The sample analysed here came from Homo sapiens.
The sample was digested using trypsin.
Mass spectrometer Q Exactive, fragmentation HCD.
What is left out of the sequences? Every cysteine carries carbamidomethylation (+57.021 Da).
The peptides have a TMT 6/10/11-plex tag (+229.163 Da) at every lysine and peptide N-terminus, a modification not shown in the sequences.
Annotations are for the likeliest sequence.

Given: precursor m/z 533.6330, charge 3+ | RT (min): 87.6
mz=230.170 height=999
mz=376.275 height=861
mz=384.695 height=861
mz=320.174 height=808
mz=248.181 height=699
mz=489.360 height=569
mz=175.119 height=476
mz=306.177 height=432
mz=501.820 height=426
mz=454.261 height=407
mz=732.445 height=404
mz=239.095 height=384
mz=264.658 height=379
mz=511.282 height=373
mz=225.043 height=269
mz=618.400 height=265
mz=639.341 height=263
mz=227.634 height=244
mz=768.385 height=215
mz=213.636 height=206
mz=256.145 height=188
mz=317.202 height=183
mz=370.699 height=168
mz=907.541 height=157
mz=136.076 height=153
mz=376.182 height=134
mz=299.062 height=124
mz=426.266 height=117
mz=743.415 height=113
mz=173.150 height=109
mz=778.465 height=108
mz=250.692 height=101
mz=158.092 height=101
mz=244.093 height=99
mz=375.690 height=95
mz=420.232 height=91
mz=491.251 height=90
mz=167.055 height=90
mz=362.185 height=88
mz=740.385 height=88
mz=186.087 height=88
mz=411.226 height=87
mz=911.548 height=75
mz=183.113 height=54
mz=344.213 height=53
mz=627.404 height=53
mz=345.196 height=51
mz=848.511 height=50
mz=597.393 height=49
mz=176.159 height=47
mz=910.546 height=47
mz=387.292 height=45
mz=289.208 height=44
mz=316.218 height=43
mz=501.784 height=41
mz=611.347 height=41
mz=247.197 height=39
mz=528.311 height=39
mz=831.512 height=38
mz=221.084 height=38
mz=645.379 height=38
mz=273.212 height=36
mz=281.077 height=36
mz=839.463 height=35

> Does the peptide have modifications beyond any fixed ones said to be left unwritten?
No, there is none to report.

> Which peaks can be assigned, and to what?
internal-GQ-CO (158.092); internal-GQ (186.087); b2(2+) (227.634); tag ion (230.170); internal-NE (244.093); b3(2+) (256.145); a1 (289.208); b1 (317.202); b4(2+) (320.174); b5-H2O(2+) (375.690); b5-NH3(2+) (376.182); y1 (376.275); b5(2+) (384.695); a2 (426.266); b2 (454.261); y2 (489.360); b7(2+) (491.251); b3 (511.282); a4 (611.347); y3 (618.400); b4 (639.341); y4 (732.445); a5 (740.385); b5 (768.385); y5 (831.512)

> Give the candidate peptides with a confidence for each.
SHGQEVNELK
Chance of being right: 99%

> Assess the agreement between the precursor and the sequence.
Error in ppm: -3.6 (calculated m/z 533.6349).